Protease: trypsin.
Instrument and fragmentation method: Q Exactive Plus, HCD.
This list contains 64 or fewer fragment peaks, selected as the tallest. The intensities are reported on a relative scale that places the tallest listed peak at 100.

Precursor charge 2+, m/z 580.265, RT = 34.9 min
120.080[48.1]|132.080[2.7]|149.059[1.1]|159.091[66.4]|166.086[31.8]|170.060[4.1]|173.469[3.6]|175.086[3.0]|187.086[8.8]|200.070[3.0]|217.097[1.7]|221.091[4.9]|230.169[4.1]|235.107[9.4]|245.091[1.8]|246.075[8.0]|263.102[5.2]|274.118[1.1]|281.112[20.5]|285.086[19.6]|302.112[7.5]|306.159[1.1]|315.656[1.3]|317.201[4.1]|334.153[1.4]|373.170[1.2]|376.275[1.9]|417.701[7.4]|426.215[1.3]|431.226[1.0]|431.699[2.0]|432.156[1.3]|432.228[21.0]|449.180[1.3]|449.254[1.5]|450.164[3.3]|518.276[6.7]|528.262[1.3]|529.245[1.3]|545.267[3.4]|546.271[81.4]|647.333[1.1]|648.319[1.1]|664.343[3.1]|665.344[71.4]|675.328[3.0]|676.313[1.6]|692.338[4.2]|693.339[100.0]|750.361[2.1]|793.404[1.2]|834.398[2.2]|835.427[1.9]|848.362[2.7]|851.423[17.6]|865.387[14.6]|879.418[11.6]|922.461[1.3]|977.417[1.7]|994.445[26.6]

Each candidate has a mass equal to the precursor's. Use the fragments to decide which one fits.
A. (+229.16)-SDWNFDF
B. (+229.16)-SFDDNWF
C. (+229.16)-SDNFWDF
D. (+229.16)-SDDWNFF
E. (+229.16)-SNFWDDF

(+229.16)-SDNFWDF, labeled C.

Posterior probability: 0.99
Fragment annotation: 693.34 b(4), 546.27 b(3), 665.34 a(4), 159.09 imm W, 120.08 imm F, 166.09 y(1), 994.45 b(6), 432.23 b(2), 281.11 y(2), 851.42 a(5), 879.42 b(5), 302.11 internal WD, 518.28 a(3), 263.10 y(2)-18, 317.20 b(1), 230.17 whole tag, 675.33 b(4)-18, 977.42 b(6)-17, 676.31 b(4)-17, 334.15 internal FW, 528.26 b(3)-18, 529.25 b(3)-17, 449.18 y(3)-18, 306.16 internal FW-28, 274.12 internal WD-28